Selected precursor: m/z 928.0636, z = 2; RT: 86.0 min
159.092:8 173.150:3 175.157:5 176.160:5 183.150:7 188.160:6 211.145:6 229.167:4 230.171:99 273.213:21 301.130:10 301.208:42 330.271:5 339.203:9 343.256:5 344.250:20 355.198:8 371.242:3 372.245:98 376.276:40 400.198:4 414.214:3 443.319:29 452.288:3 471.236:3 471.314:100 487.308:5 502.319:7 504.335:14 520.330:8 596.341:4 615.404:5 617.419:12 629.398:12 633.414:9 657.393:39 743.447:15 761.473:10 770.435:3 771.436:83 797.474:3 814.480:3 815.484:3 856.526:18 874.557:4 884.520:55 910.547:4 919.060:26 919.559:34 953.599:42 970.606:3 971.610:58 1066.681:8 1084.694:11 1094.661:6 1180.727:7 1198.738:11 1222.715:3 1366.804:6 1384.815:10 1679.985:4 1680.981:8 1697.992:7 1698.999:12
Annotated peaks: -
First choice: none found

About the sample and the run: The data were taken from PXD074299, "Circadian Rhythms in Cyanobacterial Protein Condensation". The sample originates from Synechococcus elongatus PCC 7942 = FACHB-805. Sample conditions: strain: PCC 7942; time: dusk; extract: soluble supernatant fraction. The proteins underwent trypsin digestion. Peptides were fragmented with HCD and the spectra were recorded on Orbitrap Fusion Lumos.